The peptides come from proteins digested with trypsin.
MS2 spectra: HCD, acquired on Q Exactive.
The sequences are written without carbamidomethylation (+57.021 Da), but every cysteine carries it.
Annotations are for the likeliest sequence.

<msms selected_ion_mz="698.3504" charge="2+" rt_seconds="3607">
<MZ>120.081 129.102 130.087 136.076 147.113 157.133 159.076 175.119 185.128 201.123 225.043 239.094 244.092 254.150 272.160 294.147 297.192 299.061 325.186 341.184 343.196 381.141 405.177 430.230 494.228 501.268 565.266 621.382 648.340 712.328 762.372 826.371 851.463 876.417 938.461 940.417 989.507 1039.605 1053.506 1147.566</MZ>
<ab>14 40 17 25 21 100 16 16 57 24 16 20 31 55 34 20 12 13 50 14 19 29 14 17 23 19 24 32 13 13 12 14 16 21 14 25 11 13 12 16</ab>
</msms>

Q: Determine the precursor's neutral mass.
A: That works out to 1394.686 Da: (m/z − 1.00728) × 2.

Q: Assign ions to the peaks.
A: y1 = 147.113 | y2 = 294.147 | y4 = 494.228 | y5 = 565.266 | y6 = 712.328 | y7 = 826.371 | y8 = 940.417 | y9 = 1053.506 | b2 = 185.128 | b3 = 272.160 | b4 = 343.196 | y1-H2O = 129.102 | y1-NH3 = 130.087 | y3-H2O = 405.177 | y4-CH4SO = 430.230 | y5-CH4SO = 501.268 | y7-CH4SO = 762.372 | y8-CH4SO = 876.417 | y9-CH4SO = 989.507 | y11-CH4SO = 1147.566 | b3-H2O = 254.150 | b4-H2O = 325.186 | a2 = 157.133 | internal SA = 159.076 | internal LS = 201.123 | immonium F = 120.081

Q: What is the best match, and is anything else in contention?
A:
* ALSAINNFAAEM[+15.9949]K, secure

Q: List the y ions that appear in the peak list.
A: y1, y2, y4, y5, y6, y7, y8 and y9.

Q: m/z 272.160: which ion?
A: m/z 272.160 represents b3, namely the first 3 residues (ALS), charge 1+.

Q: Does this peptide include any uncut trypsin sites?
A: No missed cleavages.

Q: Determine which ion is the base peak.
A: m/z 157.133 = a2; the first 2 residues (AL), charge 1+, minus CO.